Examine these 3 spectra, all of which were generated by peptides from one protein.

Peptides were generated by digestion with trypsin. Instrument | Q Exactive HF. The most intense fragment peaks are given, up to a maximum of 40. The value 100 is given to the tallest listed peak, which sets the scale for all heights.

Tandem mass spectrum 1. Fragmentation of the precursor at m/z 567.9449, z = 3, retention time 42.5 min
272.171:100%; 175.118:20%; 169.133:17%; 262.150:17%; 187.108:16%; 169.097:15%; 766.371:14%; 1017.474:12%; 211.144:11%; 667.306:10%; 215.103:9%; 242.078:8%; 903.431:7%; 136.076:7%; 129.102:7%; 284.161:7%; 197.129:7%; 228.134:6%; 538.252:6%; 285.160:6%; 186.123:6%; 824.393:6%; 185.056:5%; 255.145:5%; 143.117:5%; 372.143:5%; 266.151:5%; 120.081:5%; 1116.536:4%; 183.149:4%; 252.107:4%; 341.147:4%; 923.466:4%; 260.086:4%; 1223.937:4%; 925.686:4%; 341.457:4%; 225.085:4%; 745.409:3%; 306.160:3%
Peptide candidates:
1. VDSGINVNHVEFESR 99%
Ion assignments:
272.171:100% n/a; 175.118:20% y1; 169.133:17% n/a; 262.150:17% y2; 187.108:16% a2; 169.097:15% n/a; 766.371:14% y6; 1017.474:12% y8; 211.144:11% n/a; 667.306:10% y5; 215.103:9% b2; 242.078:8% DSG-H2O internal; 903.431:7% y7; 136.076:7% n/a; 129.102:7% n/a; 284.161:7% n/a; 197.129:7% n/a; 228.134:6% n/a; 538.252:6% n/a; 285.160:6% n/a; 186.123:6% n/a; 824.393:6% n/a; 185.056:5% n/a; 255.145:5% n/a; 143.117:5% n/a; 372.143:5% n/a; 266.151:5% n/a; 120.081:5% immonium F; 1116.536:4% y9; 183.149:4% n/a; 252.107:4% n/a; 341.147:4% b4-H2O; 923.466:4% n/a; 260.086:4% DSG internal; 1223.937:4% n/a; 925.686:4% n/a; 341.457:4% n/a; 225.085:4% n/a; 745.409:3% n/a; 306.160:3% n/a

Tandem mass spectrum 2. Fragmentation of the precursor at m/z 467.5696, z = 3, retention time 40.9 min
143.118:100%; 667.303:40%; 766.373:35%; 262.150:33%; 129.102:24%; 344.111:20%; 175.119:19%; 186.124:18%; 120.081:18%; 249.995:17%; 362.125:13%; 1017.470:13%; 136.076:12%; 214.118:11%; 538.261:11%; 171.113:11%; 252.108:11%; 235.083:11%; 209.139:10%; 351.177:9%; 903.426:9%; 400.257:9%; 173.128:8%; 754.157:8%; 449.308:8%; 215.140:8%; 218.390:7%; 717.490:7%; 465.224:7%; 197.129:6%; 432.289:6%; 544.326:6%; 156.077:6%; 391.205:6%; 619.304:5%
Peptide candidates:
1. GINVNHVEFESR 99%
Ion assignments:
143.118:100% a2; 667.303:40% y5; 766.373:35% y6; 262.150:33% y2; 129.102:24% n/a; 344.111:20% n/a; 175.119:19% y1; 186.124:18% NV-CO internal; 120.081:18% immonium F; 249.995:17% n/a; 362.125:13% n/a; 1017.470:13% y8; 136.076:12% n/a; 214.118:11% NV internal; 538.261:11% y4; 171.113:11% b2; 252.108:11% NH internal; 235.083:11% n/a; 209.139:10% n/a; 351.177:9% VNH internal; 903.426:9% y7; 400.257:9% n/a; 173.128:8% n/a; 754.157:8% n/a; 449.308:8% n/a; 215.140:8% n/a; 218.390:7% n/a; 717.490:7% n/a; 465.224:7% n/a; 197.129:6% n/a; 432.289:6% n/a; 544.326:6% n/a; 156.077:6% n/a; 391.205:6% n/a; 619.304:5% n/a

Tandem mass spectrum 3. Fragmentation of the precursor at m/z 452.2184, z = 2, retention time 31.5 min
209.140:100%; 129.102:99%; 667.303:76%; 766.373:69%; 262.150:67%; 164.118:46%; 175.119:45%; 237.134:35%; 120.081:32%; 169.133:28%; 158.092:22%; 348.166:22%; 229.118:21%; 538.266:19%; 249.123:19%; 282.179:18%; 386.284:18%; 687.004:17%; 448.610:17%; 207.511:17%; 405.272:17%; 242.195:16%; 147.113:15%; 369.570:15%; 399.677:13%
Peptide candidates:
1. HVEFESR 99%
Ion assignments:
209.140:100% a2; 129.102:99% n/a; 667.303:76% y5; 766.373:69% y6; 262.150:67% y2; 164.118:46% n/a; 175.119:45% y1; 237.134:35% b2; 120.081:32% immonium F; 169.133:28% n/a; 158.092:22% y1-NH3; 348.166:22% b3-H2O; 229.118:21% VE internal; 538.266:19% y4; 249.123:19% n/a; 282.179:18% n/a; 386.284:18% n/a; 687.004:17% n/a; 448.610:17% n/a; 207.511:17% n/a; 405.272:17% n/a; 242.195:16% n/a; 147.113:15% n/a; 369.570:15% n/a; 399.677:13% n/a

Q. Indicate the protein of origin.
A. Alkaline protease 1 (alp1, P28296, Aspergillus fumigatus).

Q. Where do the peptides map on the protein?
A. VDSGINVNHVEFESR (161-175), GINVNHVEFESR (164-175), HVEFESR (169-175).

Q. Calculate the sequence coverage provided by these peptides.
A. In residues: 15 of 403, or 4%.